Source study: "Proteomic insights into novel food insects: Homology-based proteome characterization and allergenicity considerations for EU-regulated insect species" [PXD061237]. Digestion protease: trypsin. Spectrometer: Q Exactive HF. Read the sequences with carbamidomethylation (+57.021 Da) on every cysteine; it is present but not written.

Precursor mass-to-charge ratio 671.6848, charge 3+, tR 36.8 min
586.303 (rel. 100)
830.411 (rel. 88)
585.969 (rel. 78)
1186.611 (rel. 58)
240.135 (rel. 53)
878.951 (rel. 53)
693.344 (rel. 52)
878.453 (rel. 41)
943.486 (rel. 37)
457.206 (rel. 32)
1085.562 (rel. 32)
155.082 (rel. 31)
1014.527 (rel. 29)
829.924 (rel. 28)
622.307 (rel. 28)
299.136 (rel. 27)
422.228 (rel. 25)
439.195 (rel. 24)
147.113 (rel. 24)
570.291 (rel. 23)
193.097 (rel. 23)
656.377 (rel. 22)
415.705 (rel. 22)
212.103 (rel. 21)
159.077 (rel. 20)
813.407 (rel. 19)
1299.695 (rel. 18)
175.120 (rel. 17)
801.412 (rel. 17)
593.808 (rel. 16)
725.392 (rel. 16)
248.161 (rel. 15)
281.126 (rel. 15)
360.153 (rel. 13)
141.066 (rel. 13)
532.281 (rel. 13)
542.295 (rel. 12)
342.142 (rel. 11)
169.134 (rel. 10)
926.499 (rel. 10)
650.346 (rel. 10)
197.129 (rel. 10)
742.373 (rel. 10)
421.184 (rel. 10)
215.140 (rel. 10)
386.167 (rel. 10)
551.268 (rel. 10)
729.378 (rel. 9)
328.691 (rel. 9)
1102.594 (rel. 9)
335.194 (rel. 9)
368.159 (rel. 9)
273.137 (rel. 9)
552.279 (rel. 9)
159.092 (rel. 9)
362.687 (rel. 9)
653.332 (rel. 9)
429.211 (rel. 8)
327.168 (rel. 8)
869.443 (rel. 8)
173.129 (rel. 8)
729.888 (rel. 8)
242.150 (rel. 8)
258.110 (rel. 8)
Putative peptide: ASVPGGSSAITAALHAAESSTK
How sure: confident, 99%
PTMs: none; Monoisotopic mass: 2012.0174 Da; Precursor error: +7.5 ppm; Intensity explained: 74%; Cleavages seen: 17 of 21; Measured neutral mass: 2012.033 Da; Cleavage: one end was not made by the enzyme
Fragment matches: 147.113 is y1 | 248.161 is y2 | 335.194 is y3 | 422.228 is y4 | 551.268 is y5 | 622.307 is y6 | 693.344 is y7 | 830.411 is y8 | 415.705 is y8(2+) | 943.486 is y9 | 1014.527 is y10 | 1085.562 is y11 | 1186.611 is y12 | 593.808 is y12(2+) | 1299.695 is y13 | 650.346 is y13(2+) | 801.412 is y17(2+) | 829.924 is y18(2+) | 878.453 is y19(2+) | 585.969 is y19(3+) | 159.077 is b2 | 869.443 is y19-18(2+) | 141.066 is b2-18 | 240.135 is b3-18 | 155.082 is internal PG | 169.134 is internal VP-28 | 197.129 is internal VP | 212.103 is internal PGG | 215.140 is internal IT | 299.136 is internal PGGS | 386.167 is internal PGGSS | 457.206 is internal PGGSSA | 586.303 is y19(3+) 13C | 878.951 is y19(2+) 13C